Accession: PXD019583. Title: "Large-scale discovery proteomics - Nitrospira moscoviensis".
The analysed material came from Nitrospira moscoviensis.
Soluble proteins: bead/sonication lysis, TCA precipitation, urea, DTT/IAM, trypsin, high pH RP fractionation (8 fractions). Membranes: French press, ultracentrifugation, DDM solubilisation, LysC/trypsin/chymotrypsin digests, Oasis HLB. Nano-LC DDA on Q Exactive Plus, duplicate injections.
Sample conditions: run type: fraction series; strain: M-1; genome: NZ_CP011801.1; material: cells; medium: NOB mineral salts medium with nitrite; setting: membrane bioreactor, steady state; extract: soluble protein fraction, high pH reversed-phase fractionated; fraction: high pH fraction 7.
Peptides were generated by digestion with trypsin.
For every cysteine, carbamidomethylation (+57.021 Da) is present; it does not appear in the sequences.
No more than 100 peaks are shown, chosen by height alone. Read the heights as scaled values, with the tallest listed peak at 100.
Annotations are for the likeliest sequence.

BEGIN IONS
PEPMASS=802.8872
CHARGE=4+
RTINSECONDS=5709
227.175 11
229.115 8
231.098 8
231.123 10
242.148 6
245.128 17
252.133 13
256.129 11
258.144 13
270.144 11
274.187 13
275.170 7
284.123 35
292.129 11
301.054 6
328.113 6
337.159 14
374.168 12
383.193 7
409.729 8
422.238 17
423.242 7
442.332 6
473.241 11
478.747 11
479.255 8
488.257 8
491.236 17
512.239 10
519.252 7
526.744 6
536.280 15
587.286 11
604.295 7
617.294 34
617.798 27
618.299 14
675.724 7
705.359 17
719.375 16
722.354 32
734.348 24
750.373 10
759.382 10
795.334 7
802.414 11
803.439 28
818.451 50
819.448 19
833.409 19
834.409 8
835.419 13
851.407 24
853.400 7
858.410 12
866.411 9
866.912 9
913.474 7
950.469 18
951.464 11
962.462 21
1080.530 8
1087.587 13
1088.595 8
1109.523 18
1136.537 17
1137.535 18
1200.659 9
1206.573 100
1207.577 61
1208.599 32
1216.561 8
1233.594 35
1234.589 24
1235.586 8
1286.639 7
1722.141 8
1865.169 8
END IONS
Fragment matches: 275.170 y2 +QK; 422.238 y3 +F; 536.280 y4 +N; 722.354 y5 +W; 851.407 y6 +E; 950.469 y7 +V; 1136.537 y9 +GE; 1233.594 y10 +P; 617.294 y10++; 719.375 b7; 587.286 b10++ +YQY; 1286.639 b11 +L; 866.411 b15++; 258.144 y2-NH3; 519.252 y4-NH3; 833.409 y6-H2O; 1216.561 y10-NH3; 491.236 b5-H2O; 750.373 b13-NH3++; 284.123 internal PGE; 383.193 internal PGEV; 423.242 y3 isotope; 617.798 y10++ isotope; 618.299 y10++ 2nd isotope; 834.409 y6-H2O isotope; 866.912 b15++ isotope; 951.464 y7 isotope; 1137.535 y9 isotope; 1234.589 y10 isotope; 1235.586 y10 2nd isotope
Proposed peptide: GADKHPLYQYLTEQSPFPGEVEWNFQK
Assignment confidence: strong
Modifications: none | Formula: C149H210N36O44 | Calculated mass: 3207.5302 Da | Share of listed intensity explained: 40% | Species: Nitrospira moscoviensis | Observed mass: 3207.520 Da